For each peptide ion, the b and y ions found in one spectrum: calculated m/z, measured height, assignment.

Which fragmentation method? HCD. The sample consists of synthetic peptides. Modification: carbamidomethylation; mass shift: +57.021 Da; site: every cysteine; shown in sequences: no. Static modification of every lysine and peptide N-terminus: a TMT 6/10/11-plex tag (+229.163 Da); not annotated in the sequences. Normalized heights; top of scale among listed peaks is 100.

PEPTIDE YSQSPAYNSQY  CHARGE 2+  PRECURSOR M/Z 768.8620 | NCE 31
  182.081  5.0 (y1)
  310.140  6.0 (y2)
  393.234  7.0 (b1)
  397.172  3.0 (y3)
  480.266  6.0 (b2)
  608.324  28.0 (b3)
  695.356  74.0 (b4)
  792.409  3.0 (b5)
  842.368  3.0 (y7)
  863.446  100.0 (b6)
  1026.509  46.0 (b7)
  1140.552  28.0 (b8)
  1227.584  8.0 (b9)

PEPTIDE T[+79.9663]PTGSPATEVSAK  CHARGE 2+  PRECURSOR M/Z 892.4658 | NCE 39
  376.276  100.0 (y1)
  411.184  79.0 (b1)
  447.313  31.0 (y2)
  534.345  59.0 (y3)
  633.413  30.0 (y4)
  753.338  2.0 (b5)
  762.456  12.0 (y5)
  863.504  11.0 (y6)
  934.541  4.0 (y7)
  1031.593  32.0 (y8)
  1118.625  6.0 (y9)
  1175.647  8.0 (y10)
  1276.695  5.0 (y11)
  1373.747  16.0 (y12)

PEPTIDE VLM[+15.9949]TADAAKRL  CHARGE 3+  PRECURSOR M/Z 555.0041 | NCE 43
  132.102  2.0 (y1)
  288.203  3.0 (y2)
  323.234  1.0 (y3^2+)
  329.239  43.0 (b1)
  358.753  2.0 (y4^2+)
  394.271  100.0 (y5^2+)
  442.323  27.0 (b2)
  451.785  3.0 (y6^2+)
  487.303  34.0 (y7^2+)
  537.827  8.0 (y8^2+)
  589.358  5.0 (b3)
  645.461  1.0 (y3)
  690.406  2.0 (b4)
  716.498  1.0 (y4)
  787.535  6.0 (y5)
  876.470  3.0 (b6)
  902.562  3.0 (y6)
  973.599  2.0 (y7)
  1074.647  3.0 (y8)

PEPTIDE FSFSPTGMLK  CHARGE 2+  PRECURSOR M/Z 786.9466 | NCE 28
  376.276  70.0 (y1)
  377.239  70.0 (b1)
  464.271  39.0 (b2)
  489.360  27.0 (y2)
  611.339  48.0 (b3)
  620.400  6.0 (y3)
  677.422  17.0 (y4)
  698.371  100.0 (b4)
  875.522  93.0 (y6)
  896.472  10.0 (b6)
  953.493  6.0 (b7)
  962.554  42.0 (y7)
  1084.533  11.0 (b8)
  1109.623  12.0 (y8)
  1196.655  31.0 (y9)
  1197.618  25.0 (b9)

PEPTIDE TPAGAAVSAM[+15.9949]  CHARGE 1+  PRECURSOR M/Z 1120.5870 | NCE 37
  166.053  8.0 (y1)
  237.090  4.0 (y2)
  324.122  4.0 (y3)
  331.218  100.0 (b1)
  423.191  2.0 (y4)
  428.271  2.0 (b2)
  499.308  25.0 (b3)
  556.329  41.0 (b4)
  627.366  82.0 (b5)
  698.403  96.0 (b6)
  790.376  2.0 (y9)
  797.472  38.0 (b7)
  884.504  21.0 (b8)
  955.541  5.0 (b9)

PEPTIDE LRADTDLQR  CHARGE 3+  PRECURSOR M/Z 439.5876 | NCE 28
  175.119  31.0 (y1)
  250.181  9.0 (b2^2+)
  285.700  1.0 (b3^2+)
  303.178  7.0 (y2)
  316.672  1.0 (y5^2+)
  343.213  100.0 (b4^2+)
  343.254  4.0 (b1)
  393.737  3.0 (b5^2+)
  416.262  44.0 (y3)
  451.251  94.0 (b6^2+)
  507.793  15.0 (b7^2+)
  531.289  9.0 (y4)
  571.822  15.0 (b8^2+)
  632.336  24.0 (y5)
  747.363  2.0 (y6)
  818.400  1.0 (y7)

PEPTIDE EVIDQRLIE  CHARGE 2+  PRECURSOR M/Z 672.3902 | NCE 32
  359.213  13.0 (b1)
  458.281  10.0 (b2)
  485.780  13.0 (b6^2+)
  542.322  9.0 (b7^2+)
  571.365  12.0 (b3)
  598.864  16.0 (b8^2+)
  658.388  91.0 (y5)
  686.392  100.0 (b4)
  773.415  4.0 (y6)
  814.451  4.0 (b5)
  886.499  6.0 (y7)
  985.568  11.0 (y8)

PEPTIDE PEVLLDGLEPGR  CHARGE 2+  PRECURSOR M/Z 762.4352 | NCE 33
  175.119  13.0 (y1)
  329.193  95.0 (y3)
  456.266  27.0 (b2)
  458.236  3.0 (y4)
  555.334  21.0 (b3)
  571.320  2.0 (y5)
  628.341  100.0 (y6)
  668.418  18.0 (b4)
  743.368  7.0 (y7)
  781.502  11.0 (b5)
  856.452  7.0 (y8)
  896.529  57.0 (b6)
  953.551  8.0 (b7)
  969.536  8.0 (y9)
  1066.635  8.0 (b8)
  1068.605  7.0 (y10)
  1195.677  23.0 (b9)
  1197.647  1.0 (y11)
  1349.751  2.0 (b11)

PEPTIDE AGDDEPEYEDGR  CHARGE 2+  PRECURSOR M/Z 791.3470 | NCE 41
  175.119  15.0 (y1)
  232.140  100.0 (y2)
  301.207  11.0 (b1)
  347.167  14.0 (y3)
  358.229  4.0 (b2)
  473.256  23.0 (b3)
  476.210  3.0 (y4)
  588.283  54.0 (b4)
  639.273  16.0 (y5)
  717.325  33.0 (b5)
  768.316  2.0 (y6)
  814.378  3.0 (b6)
  865.369  30.0 (y7)
  943.421  15.0 (b7)
  994.411  16.0 (y8)
  1106.484  2.0 (b8)
  1109.438  9.0 (y9)
  1281.487  3.0 (y11)
  1350.553  3.0 (b10)

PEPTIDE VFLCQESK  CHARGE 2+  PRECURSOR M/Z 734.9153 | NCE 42
  329.239  100.0 (b1)
  376.276  30.0 (y1)
  463.308  43.0 (y2)
  476.307  69.0 (b2)
  589.391  26.0 (b3)
  592.350  18.0 (y3)
  720.409  13.0 (y4)
  749.422  13.0 (b4)
  877.480  6.0 (b5)
  880.440  16.0 (y5)
  993.524  8.0 (y6)
  1006.523  7.0 (b6)
  1093.555  1.0 (b7)
  1140.592  10.0 (y7)

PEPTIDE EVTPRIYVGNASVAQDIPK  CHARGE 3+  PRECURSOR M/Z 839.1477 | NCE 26
  473.328  100.0 (y2)
  586.413  40.0 (y3)
  758.920  20.0 (b12^2+)
  808.454  40.0 (b13^2+)
  843.972  20.0 (b14^2+)
  965.515  80.0 (b16^2+)
  1022.057  40.0 (b17^2+)

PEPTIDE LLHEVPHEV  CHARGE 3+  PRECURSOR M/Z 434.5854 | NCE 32
  118.086  7.0 (y1)
  241.124  1.0 (y4^2+)
  247.129  2.0 (y2)
  297.202  60.0 (b3^2+)
  343.254  38.0 (b1)
  361.724  100.0 (b4^2+)
  384.188  19.0 (y3)
  411.258  82.0 (b5^2+)
  423.709  5.0 (y7^2+)
  456.338  99.0 (b2)
  459.784  24.0 (b6^2+)
  481.241  29.0 (y4)
  528.314  14.0 (b7^2+)
  580.309  4.0 (y5)
  592.835  2.0 (b8^2+)
  593.397  17.0 (b3)
  709.352  2.0 (y6)
  722.440  22.0 (b4)
  821.508  27.0 (b5)

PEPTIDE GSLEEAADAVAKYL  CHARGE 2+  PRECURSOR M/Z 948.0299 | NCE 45
  287.192  48.0 (b1)
  295.165  2.0 (y2)
  374.224  100.0 (b2)
  487.308  48.0 (b3)
  616.350  74.0 (b4)
  652.423  16.0 (y3)
  723.460  15.0 (y4)
  745.393  71.0 (b5)
  816.430  38.0 (b6)
  822.529  4.0 (y5)
  887.467  14.0 (b7)
  893.566  6.0 (y6)
  1002.494  81.0 (b8)
  1008.593  1.0 (y7)
  1073.531  24.0 (b9)
  1172.600  8.0 (b10)
  1243.637  4.0 (b11)

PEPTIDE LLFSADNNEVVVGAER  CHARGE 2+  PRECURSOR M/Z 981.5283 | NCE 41
  175.119  46.0 (y1)
  304.162  4.0 (y2)
  343.254  100.0 (b1)
  375.199  4.0 (y3)
  432.220  17.0 (y4)
  456.338  56.0 (b2)
  531.289  13.0 (y5)
  603.407  28.0 (b3)
  630.357  10.0 (y6)
  690.439  19.0 (b4)
  729.425  19.0 (y7)
  761.476  10.0 (b5)
  858.468  6.0 (y8)
  876.503  22.0 (b6)
  972.511  6.0 (y9)
  990.546  10.0 (b7)
  1086.554  33.0 (y10)
  1104.589  7.0 (b8)
  1201.581  5.0 (y11)
  1233.631  10.0 (b9)
  1272.618  5.0 (y12)
  1332.700  3.0 (b10)
  1359.650  10.0 (y13)
  1506.718  8.0 (y14)
  1619.802  5.0 (y15)